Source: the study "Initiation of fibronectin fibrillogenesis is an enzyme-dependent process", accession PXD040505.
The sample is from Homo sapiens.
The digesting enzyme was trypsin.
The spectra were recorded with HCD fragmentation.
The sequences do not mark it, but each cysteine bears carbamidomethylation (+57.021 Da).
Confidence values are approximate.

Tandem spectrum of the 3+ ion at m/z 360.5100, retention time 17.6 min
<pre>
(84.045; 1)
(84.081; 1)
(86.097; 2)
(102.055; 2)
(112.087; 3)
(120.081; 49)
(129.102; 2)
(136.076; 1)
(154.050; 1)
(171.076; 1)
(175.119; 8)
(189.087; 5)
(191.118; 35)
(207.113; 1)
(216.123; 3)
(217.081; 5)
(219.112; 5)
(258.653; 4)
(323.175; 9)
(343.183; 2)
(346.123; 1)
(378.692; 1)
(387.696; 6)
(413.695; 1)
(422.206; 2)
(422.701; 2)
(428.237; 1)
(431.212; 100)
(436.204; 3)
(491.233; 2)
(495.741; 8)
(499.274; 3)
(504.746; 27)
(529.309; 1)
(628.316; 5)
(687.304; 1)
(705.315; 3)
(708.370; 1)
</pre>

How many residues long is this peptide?
9 residues in total.

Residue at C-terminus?
Arginine (R)

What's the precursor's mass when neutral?
It comes to 1078.508 Da, via (m/z − 1.00728) × 3.

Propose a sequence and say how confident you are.
AFSEEANRR
Estimated probability: 0.99
Alternatives: none found

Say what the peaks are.
431.212: y7²⁺
120.081: imm F
191.118: a2
504.746: y8²⁺
323.175: y5²⁺
495.741: y8-H2O²⁺
175.119: y1
387.696: y6²⁺
217.081: SE internal
628.316: y5-NH3
189.087: SE-CO internal
219.112: b2
258.653: y4²⁺
112.087: imm R-NH3
499.274: y4-NH3
422.701: y7-NH3²⁺
422.206: y7-H2O²⁺
102.055: imm E
428.237: y3-NH3
378.692: y6-H2O²⁺
346.123: SEE internal
84.045: imm E-H2O

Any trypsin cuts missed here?
Number missed: 1, directly after R8.

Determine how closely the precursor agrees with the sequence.
theoretical_mz=360.5125; error=-6.8 ppm.